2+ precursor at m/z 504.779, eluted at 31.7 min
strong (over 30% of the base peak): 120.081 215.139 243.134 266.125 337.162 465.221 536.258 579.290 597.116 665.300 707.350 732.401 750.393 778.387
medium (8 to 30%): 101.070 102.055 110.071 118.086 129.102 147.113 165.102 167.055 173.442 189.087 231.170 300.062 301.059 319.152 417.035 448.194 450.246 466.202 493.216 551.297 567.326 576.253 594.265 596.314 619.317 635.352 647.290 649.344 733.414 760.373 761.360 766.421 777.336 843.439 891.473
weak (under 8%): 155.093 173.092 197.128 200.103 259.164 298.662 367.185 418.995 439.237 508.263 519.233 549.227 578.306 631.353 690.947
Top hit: LEAQHQALV
ID confidence: 0.99
Runners-up: n/a
Formula: C44H73N13O14 | Monoisotopic mass: 1007.5400 Da | Share of listed intensity explained: 49% | Cleavages seen: 6 of 8 | Protein match: Plectin (PLEC, Q15149) | Location: 1009-1017 | Neutral mass: 1007.543 Da
Matched peaks:
101.070 → immonium Q
102.055 → immonium E
110.071 → immonium H
118.086 → y1
215.139 → a2
231.170 → y2
243.134 → b2
337.162 → internal AQH
450.246 → internal HQAL
465.221 → internal AQHQ
466.202 → internal EAQH
551.297 → a5
567.326 → y5
579.290 → b5
707.350 → b6
750.393 → a7
760.373 → b7-H2O
761.360 → b7-NH3
766.421 → y7
778.387 → b7
891.473 → b8

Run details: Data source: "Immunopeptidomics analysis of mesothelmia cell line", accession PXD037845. Species sampled: Homo sapiens. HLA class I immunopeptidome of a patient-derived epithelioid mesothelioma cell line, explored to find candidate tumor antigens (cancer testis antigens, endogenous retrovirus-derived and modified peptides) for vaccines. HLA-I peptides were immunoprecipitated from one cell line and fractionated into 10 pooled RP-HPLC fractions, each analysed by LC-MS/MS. Note that the peptides were measured with no protease digestion. For these measurements the instrument was Orbitrap Fusion.